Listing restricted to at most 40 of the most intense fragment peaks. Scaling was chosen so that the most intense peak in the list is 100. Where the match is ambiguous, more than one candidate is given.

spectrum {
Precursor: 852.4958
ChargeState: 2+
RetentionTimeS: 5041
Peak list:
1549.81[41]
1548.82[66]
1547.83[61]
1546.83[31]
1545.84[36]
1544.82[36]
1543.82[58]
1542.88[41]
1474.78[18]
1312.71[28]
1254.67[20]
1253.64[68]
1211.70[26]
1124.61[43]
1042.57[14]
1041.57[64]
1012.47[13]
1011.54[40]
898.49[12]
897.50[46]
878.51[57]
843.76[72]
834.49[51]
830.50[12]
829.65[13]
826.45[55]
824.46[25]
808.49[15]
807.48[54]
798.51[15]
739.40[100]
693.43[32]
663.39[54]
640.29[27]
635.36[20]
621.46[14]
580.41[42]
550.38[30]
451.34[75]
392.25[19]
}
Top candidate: (tmtpro)-STGLYANLEK(tmtpro) (prob. 99%)
Calculated mass: 1702.9751 Da | Precursor error: +1.2 ppm | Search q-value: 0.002 | Source protein: NAD-dependent protein deacetylase sirtuin-2 (Sirt2, Q5RJQ4) | Protein positions: 63-72 | Measured neutral mass: 1702.977 Da | Cleavage: one end was not made by the enzyme | Order not shown by the fragments: none
What each peak is: b1 392.25, y1 451.34, b3 550.38, y2 580.41, a4 635.36, b4 663.39, y3 693.43, a5 798.51, y4 807.48, y4 isotope 808.49, b5 826.45, precursor-H2O++ 843.76, y5 878.51, b6 897.50, b6 isotope 898.49, b7 1011.54, b7 isotope 1012.47, y6 1041.57, y6 isotope 1042.57, b8 1124.61, y8 1211.70, b9 1253.64, b9 isotope 1254.67, y9 1312.71

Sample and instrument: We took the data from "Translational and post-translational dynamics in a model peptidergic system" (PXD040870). Material from Rattus norvegicus was analysed. Experimental condition: strain: Sprague Dawley; material: supraoptic nucleus (neuronal cell bodies); group: treatments mixed within TMT plex: control and 48 h water deprivation; fraction: 12. Enzyme used for proteolysis: trypsin. The instrument was Orbitrap Fusion Lumos, and the fragmentation method was CID. Fragments were measured at unit resolution, so match them within 0.5 m/z.